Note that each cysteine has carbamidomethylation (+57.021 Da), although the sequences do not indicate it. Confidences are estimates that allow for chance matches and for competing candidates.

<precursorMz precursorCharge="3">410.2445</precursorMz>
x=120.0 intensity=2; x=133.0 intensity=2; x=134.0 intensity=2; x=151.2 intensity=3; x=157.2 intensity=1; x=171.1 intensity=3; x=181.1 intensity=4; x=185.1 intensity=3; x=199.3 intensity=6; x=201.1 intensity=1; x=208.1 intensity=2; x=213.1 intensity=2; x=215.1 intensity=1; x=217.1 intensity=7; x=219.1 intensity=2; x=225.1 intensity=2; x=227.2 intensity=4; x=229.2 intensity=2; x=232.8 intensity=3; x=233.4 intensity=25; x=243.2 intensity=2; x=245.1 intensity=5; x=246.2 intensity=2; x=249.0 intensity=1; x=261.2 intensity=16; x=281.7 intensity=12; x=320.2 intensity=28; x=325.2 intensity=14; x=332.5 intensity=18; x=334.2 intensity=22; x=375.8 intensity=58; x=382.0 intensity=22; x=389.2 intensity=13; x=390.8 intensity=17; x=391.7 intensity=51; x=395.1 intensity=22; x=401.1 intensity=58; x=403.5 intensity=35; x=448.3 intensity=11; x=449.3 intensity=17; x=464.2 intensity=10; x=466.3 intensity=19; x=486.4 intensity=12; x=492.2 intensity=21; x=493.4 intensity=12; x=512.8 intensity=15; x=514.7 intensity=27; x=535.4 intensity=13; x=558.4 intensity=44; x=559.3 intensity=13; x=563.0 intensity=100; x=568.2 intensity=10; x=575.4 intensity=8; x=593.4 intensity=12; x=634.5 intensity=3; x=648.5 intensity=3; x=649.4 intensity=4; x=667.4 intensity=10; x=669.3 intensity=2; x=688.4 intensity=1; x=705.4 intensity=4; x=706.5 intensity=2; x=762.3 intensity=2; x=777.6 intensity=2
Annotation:
y_1 +K[+4.0251] 151.2
y_4 +NAL 449.3
y_5++ +I 281.7
b_5 568.2
b_6 +V 667.4
b_7++ +I 390.8
b_6-H2O 649.4
b_6-H2O++ 325.2
b_6++ or b_3-H2O 334.2
y_7++ or b_7-H2O++ 382.0
What it could be:
- THIDTVINALK[+4.0251] [45%]
Measured neutral mass: 1227.712 Da

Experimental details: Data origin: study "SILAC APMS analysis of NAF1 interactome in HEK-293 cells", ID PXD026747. Taxonomy: Homo sapiens. Experimental condition: strain: Flp-In T-REx 293; material: cells; time: 3 h induction. Protease used: trypsin. MS/MS acquired on LTQ Orbitrap Elite. Fragment tolerance: 0.5 m/z.